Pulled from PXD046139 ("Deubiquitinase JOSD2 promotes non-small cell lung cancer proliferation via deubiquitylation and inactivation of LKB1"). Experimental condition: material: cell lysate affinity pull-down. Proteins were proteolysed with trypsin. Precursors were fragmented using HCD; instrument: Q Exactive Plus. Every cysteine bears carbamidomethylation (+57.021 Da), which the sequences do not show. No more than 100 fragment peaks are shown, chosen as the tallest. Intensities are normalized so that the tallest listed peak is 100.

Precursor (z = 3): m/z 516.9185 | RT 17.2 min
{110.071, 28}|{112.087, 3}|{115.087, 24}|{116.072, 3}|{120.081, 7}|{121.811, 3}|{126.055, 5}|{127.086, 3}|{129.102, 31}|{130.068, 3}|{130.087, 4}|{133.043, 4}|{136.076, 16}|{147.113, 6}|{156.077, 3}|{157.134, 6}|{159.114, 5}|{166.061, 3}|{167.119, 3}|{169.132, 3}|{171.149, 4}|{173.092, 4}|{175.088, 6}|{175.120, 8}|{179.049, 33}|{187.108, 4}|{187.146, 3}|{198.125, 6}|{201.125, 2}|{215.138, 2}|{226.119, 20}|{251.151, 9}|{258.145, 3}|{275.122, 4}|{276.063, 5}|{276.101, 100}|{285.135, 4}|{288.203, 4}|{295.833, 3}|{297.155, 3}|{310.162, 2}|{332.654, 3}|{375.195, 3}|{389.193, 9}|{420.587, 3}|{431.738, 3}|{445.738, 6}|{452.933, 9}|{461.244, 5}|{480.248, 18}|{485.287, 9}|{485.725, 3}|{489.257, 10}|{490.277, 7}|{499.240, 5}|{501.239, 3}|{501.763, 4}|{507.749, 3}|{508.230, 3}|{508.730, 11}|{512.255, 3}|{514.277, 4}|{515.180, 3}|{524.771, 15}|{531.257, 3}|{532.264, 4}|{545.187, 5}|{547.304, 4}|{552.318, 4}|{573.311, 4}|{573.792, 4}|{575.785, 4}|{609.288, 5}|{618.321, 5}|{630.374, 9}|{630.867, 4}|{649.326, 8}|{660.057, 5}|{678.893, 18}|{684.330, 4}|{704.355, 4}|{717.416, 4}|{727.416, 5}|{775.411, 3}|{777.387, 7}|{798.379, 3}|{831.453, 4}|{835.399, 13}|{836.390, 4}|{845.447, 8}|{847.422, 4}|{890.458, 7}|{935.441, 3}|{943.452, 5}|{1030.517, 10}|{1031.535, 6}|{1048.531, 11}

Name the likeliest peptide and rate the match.
LHNFHQLSAPQPC - confident, 99%

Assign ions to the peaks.
110.071 immonium H, 120.081 immonium F, 133.043 immonium C(cam), 179.049 y1, 251.151 b2, 276.101 y2, 297.155 internal APQ, 389.193 b6^2, 445.738 b7^2, 480.248 b8-H2O^2, 489.257 b8^2, 512.255 b4, 524.771 b9^2, 649.326 b5, 777.387 b6, 890.458 b7, 1030.517 b9-H2O, 1048.531 b9

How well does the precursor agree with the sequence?
Calculated m/z: 516.9174; error: +2.2 ppm.

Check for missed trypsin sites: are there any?
None.